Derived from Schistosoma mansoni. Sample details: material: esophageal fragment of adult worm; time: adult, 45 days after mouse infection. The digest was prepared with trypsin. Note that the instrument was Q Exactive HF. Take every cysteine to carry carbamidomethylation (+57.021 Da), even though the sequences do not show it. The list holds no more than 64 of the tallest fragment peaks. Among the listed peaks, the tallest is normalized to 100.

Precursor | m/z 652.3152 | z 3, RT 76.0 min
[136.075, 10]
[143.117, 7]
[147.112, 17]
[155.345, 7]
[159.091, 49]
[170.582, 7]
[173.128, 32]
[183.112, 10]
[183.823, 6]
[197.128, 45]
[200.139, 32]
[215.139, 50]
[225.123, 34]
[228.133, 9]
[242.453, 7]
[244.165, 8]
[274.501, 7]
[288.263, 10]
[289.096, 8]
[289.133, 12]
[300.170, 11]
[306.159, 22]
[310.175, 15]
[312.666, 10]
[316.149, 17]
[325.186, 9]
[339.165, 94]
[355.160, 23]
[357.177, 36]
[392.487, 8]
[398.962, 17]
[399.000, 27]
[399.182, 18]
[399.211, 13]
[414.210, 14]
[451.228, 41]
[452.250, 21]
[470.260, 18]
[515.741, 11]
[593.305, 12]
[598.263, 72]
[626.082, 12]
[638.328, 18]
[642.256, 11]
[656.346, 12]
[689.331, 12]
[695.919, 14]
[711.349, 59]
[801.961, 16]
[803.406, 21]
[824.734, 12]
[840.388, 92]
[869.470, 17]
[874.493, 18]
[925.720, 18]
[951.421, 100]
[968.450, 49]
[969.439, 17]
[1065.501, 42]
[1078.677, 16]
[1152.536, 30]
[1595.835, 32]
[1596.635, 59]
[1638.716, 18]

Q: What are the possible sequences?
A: EINLWFSPQELCQYK (confidence 99%)

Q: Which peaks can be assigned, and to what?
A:
m/z 136.08: Imm-Y
m/z 147.11: y1
m/z 159.09: Imm-W
m/z 200.14: int IN-CO
m/z 215.14: a2
m/z 225.12: b2-H2O
m/z 228.13: int IN
m/z 289.10: int CQ
m/z 300.17: int LW
m/z 310.18: y2
m/z 339.17: b3-H2O
m/z 355.16: int PQE
m/z 357.18: b3
m/z 414.21: int NLW
m/z 452.25: b4-H2O
m/z 470.26: b4
m/z 598.26: y4
m/z 638.33: b5-H2O
m/z 656.35: b5
m/z 711.35: y5
m/z 803.41: b6
m/z 840.39: y6
m/z 951.42: y7-NH3
m/z 968.45: y7
m/z 1065.50: y8
m/z 1152.54: y9